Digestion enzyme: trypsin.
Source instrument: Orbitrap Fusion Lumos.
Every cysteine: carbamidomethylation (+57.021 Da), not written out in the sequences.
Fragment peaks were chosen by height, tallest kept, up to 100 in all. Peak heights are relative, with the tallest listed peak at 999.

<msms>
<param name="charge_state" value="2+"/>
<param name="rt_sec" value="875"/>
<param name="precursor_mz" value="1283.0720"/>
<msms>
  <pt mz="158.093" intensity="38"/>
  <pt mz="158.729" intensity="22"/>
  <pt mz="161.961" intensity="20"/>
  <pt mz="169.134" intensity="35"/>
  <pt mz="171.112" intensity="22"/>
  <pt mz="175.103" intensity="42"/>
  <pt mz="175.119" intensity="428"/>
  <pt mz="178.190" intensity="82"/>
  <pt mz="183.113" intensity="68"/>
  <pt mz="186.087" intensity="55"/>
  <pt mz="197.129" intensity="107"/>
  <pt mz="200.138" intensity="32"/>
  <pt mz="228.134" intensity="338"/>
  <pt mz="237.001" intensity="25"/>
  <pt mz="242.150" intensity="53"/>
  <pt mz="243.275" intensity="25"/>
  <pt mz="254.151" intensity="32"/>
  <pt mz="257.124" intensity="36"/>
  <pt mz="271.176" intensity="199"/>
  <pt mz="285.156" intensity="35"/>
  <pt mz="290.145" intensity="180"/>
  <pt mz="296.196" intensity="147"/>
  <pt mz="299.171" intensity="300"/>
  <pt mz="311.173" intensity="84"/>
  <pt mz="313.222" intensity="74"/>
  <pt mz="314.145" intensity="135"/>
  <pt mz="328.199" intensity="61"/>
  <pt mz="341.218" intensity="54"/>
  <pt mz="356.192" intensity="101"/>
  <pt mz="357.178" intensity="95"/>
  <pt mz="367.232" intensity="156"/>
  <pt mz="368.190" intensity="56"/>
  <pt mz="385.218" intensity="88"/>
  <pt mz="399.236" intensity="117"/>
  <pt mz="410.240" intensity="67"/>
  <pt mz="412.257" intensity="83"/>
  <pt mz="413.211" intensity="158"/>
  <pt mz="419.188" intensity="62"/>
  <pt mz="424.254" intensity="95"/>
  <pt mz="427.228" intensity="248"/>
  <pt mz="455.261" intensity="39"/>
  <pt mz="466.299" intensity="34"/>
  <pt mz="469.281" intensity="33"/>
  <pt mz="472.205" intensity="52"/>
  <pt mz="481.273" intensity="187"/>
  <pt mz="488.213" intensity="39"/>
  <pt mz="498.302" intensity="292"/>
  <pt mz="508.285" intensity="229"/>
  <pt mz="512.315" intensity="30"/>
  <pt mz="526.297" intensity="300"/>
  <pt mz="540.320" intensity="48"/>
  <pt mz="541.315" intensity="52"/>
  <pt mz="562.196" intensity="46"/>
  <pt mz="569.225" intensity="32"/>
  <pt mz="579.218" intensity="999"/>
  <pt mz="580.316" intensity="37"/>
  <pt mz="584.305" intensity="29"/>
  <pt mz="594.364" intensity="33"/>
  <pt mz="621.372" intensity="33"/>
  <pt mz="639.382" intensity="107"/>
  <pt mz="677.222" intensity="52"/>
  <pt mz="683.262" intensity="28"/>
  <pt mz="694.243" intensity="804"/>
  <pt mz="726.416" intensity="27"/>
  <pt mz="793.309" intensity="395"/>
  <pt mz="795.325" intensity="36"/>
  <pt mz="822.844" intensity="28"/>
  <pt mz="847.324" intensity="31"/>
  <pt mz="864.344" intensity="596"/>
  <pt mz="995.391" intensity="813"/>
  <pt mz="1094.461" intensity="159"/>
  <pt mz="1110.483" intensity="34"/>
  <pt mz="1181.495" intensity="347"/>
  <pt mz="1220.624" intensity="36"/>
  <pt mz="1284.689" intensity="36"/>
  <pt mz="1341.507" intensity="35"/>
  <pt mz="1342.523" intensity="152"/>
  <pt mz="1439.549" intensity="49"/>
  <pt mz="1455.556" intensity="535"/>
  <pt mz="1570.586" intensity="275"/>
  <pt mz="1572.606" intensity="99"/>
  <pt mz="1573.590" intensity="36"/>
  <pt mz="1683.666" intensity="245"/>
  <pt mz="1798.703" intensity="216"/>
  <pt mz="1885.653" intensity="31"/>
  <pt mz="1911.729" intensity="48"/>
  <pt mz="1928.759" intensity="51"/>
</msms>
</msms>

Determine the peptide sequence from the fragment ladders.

At charge 2+, a precursor m/z of 1283.0720 gives a neutral mass of 2564.129 Da.

Stepping through the y ions from the C-terminus, beginning from water plus a proton (19.018):
y1 175.119: +156.101 = R
y2 290.145: +115.026 = D
y3 419.188: +129.043 = E
y4 579.218: +160.030 = C(+57.02)
y5 694.243: +115.025 = D
y6 793.309: +99.066 = V
y7 864.344: +71.035 = A
y8 995.391: +131.047 = M
y9 1094.461: +99.070 = V
y10 1181.495: +87.034 = S
y11 1341.507: +160.012 = C(+57.02)
y12 1455.556: +114.049 = N
y13 1570.586: +115.030 = D
y14 1683.666: +113.080 = L/I
y15 1798.703: +115.037 = D
Spacing between the final y ion and MH+: 766.43 = an unread stretch

Reading from the N-terminal end, the b series starts at a proton (1.007):
b(n) 228.134: +227.127 = a gap that fits A + R, or L/I + N, or Q + V (order open)
b(n) 299.171: +71.037 = A
b(n) 356.192: +57.021 = G
b(n) 413.211: +57.019 = G
b(n) 526.297: +113.086 = L/I
b(n) 639.382: +113.085 = L/I

b 639.382 plus y 1798.703 differs from the neutral mass plus two protons by 128.06 = Q

These steps get as far as [gap 227.127]AGGLLQDLDNCSVMAVDCEDR, leaving the gaps open. L stands for leucine or isoleucine, which have the same mass.

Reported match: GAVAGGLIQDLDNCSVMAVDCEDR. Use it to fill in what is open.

227.127 Da is GAV, whose residues add up to 227.127.
Total: 2564.131 Da calculated, 2564.129 Da from the precursor.

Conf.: secure, 99%
Peak annotations:
* 158.093 = y1-17
* 171.112 = int. AV
* 175.119 = y1
* 186.087 = int. AGG
* 200.138 = a3
* 228.134 = b3
* 242.150 = int. IQ
* 271.176 = a4
* 285.156 = int. VAGG
* 290.145 = y2
* 299.171 = b4
* 328.199 = a5
* 341.218 = int. GGLI
* 356.192 = b5
* 357.178 = int. IQD
* 385.218 = a6
* 412.257 = int. GLIQ
* 413.211 = b6
* 419.188 = y3
* 472.205 = int. QDLD
* 498.302 = a7
* 508.285 = b7-18
* 526.297 = b7
* 562.196 = y4-17
* 579.218 = y4
* 621.372 = b8-18
* 639.382 = b8
* 677.222 = y5-17
* 694.243 = y5
* 793.309 = y6
* 847.324 = y7-17
* 864.344 = y7
* 995.391 = y8
* 1094.461 = y9
* 1181.495 = y10
* 1341.507 = y11
* 1455.556 = y12
* 1570.586 = y13
* 1683.666 = y14
* 1798.703 = y15